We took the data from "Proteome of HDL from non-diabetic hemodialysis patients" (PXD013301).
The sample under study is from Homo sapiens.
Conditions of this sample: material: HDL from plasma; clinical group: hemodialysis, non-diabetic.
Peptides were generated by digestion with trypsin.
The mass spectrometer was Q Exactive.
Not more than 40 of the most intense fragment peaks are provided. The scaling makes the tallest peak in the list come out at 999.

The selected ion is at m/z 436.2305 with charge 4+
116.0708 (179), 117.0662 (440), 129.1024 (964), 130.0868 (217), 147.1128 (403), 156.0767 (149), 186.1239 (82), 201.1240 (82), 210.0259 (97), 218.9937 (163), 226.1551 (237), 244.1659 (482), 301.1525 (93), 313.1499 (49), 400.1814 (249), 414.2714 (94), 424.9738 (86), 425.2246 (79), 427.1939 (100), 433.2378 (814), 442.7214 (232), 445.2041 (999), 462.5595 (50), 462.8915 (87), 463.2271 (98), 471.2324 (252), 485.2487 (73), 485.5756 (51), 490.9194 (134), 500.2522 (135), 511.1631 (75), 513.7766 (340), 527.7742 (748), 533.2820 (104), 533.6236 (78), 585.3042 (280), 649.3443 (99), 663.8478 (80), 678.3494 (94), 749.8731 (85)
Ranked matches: {"(cam)-SGKDPDRFRPDGLPK": "outside chance", "SGK(cam)DPDRFRPDGLPK": "outside chance"}
Observed mass: 1740.893 Da
Explained peaks for the first candidate: 117.0662 -> a1, 129.1024 -> y1-H2O, 130.0868 -> y1-NH3, 147.1128 -> y1, 186.1239 -> GK internal, 226.1551 -> y2-H2O, 244.1659 -> y2, 301.1525 -> GKD internal, 313.1499 -> b3-NH3, 414.2714 -> y4, 427.1939 -> b4-H2O, 433.2378 -> y11+++, 445.2041 -> b4, 462.5595 -> b12+++, 500.2522 -> b13+++, 533.2820 -> y14+++, 749.8731 -> b13++